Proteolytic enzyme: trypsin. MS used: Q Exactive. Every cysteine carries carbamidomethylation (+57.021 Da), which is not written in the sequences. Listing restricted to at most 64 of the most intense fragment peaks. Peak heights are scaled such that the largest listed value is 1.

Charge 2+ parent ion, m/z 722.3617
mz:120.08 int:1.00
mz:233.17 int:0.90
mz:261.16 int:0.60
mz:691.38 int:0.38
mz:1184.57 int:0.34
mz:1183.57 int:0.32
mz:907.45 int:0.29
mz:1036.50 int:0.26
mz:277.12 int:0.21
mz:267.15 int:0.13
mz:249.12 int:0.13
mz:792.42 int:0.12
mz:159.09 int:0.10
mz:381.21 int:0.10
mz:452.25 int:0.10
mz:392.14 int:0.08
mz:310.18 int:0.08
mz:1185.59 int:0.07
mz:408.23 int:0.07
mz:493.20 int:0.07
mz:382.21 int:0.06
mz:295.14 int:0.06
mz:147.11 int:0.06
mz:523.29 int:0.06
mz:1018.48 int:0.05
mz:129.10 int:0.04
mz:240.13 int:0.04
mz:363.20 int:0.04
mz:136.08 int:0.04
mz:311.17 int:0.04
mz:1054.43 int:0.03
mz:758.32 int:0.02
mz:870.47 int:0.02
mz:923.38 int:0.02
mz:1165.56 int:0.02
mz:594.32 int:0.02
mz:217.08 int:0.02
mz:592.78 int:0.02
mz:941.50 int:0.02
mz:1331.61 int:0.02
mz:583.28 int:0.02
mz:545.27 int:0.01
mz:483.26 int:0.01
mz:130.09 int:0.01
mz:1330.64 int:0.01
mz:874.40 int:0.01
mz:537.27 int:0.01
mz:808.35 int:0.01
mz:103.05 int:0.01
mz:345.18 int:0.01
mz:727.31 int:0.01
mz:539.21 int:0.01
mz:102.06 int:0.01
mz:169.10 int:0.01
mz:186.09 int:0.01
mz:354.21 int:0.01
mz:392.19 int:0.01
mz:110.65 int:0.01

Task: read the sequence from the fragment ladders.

Charge 2+ and m/z 722.3617 put the neutral mass of the precursor at 1442.709 Da.

y ions read from the C-terminal end; the starting point is water plus a proton (19.018):
y1 147.11: +128.09 = K
y2 310.18: +163.07 = Y
y3 381.21: +71.03 = A
y4 452.25: +71.04 = A
y5 523.29: +71.04 = A
y6 594.32: +71.03 = A
y7 691.38: +97.06 = P
y8 792.42: +101.04 = T
y9 907.45: +115.03 = D
y10 1036.50: +129.05 = E
y11 1183.57: +147.07 = F
y12 1330.64: +147.07 = F
From: last y ion; to: whole peptide (MH+); difference: 113.08 = L/I

Reading the b ions from the N-terminus, with a proton (1.007) as the start:
b2 261.16: +260.15 = a gap, perhaps F + L/I
b3 408.23: +147.07 = F
b4 537.27: +129.04 = E

Matched to LFFEDTPAAAAYK, 1442.708 Da calc. Note that the steps do not separate L from I.

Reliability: high, 99%
Interpreted peaks:
mz,ion
102.06,imm. E
120.08,imm. F
129.10,y_1-H2O
130.09,y_1-NH3
136.08,imm. Y
147.11,y_1
169.10,int PA
217.08,int DT
233.17,a_2
240.13,int PAA
249.12,int FE-CO
261.16,b_2
267.15,int FF-CO
277.12,int FE
295.14,int FF
310.18,y_2
311.17,int PAAA
363.20,y_3-H2O
381.21,y_3
382.21,int PAAAA
408.23,b_3
452.25,y_4
493.20,int FEDT
523.29,y_5
537.27,b_4
539.21,int FFED
545.27,int PAAAAY
583.28,y_11-H2O^2
594.32,y_6
691.38,y_7
792.42,y_8
907.45,y_9
1018.48,y_10-H2O
1036.50,y_10
1165.56,y_11-H2O
1183.57,y_11
1184.57,y_11+i
1330.64,y_12